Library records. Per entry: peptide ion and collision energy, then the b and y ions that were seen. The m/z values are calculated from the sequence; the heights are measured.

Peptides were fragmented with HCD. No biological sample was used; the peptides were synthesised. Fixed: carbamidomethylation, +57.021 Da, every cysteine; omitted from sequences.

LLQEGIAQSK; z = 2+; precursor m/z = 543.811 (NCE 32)
147.113 8 y1
227.175 51 b2
234.145 30 y2
302.177 1 y6^2+
355.234 19 b3
362.203 22 y3
430.727 15 y8^2+
433.241 94 y4
484.277 6 b4
487.269 7 y9^2+
541.298 3 b5
546.325 11 y5
603.346 96 y6
654.382 2 b6
732.389 100 y7
860.447 90 y8
973.531 22 y9

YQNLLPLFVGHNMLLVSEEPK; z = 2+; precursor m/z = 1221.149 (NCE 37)
147.113 11 y1
244.166 54 y2
292.129 100 b2
373.208 4 y3
406.172 97 b3
519.256 29 b4
589.283 20 y5
632.340 6 b5
688.351 11 y6
801.435 9 y7
905.482 3 y16^2+
914.519 5 y8
1045.560 7 y9
1159.603 10 y10
1296.662 6 y11
1353.683 11 y12
1452.752 5 y13
1599.820 3 y14
1809.957 11 y16

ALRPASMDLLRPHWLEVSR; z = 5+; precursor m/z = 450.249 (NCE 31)
171.118 7 b3^2+
175.119 14 y1
185.128 5 b2
262.151 13 y2
302.177 2 y5^2+
341.230 20 b3
361.219 36 y3
395.216 3 y6^2+
408.901 1 b11^3+
438.282 6 b4
463.746 2 y7^2+
469.274 11 y11^3+
478.255 5 b9^2+
490.262 100 y4
507.616 8 y12^3+
509.319 10 b5
512.272 7 y8^2+
548.965 2 b14^3+
551.296 6 y13^3+
580.307 4 y14^3+
590.323 9 y9^2+
596.352 10 b6
603.346 83 y5
612.848 4 b11^2+
636.337 3 y16^3+
646.865 33 y10^2+
661.374 6 b12^2+
703.407 30 y11^2+
727.392 1 b7
729.904 10 b13^2+
760.920 52 y12^2+
789.425 15 y6
826.440 6 y13^2+
842.419 4 b8
869.956 7 y14^2+
905.475 5 y15^2+
1023.537 7 y8

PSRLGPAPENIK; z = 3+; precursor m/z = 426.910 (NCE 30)
147.113 46 y1
185.092 4 b2
256.153 39 b5^2+
260.197 15 y2
300.671 48 y5^2+
304.679 34 b6^2+
340.198 35 b7^2+
341.193 12 b3
374.240 23 y3
384.716 3 y7^2+
388.724 11 b8^2+
453.246 21 b9^2+
503.282 14 y4
510.267 26 b10^2+
511.299 82 b5
547.819 7 y10^2+
566.809 2 b11^2+
591.336 85 y11^2+
600.335 100 y5
671.372 13 y6
679.389 68 b7
768.425 2 y7
905.484 10 b9
1019.527 12 b10

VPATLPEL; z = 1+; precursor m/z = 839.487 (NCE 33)
197.128 19 b2
261.145 6 y2
268.166 16 b3
358.197 100 y3
369.213 61 b4
471.281 14 y4
482.297 31 b5
708.393 2 b7
740.419 6 y7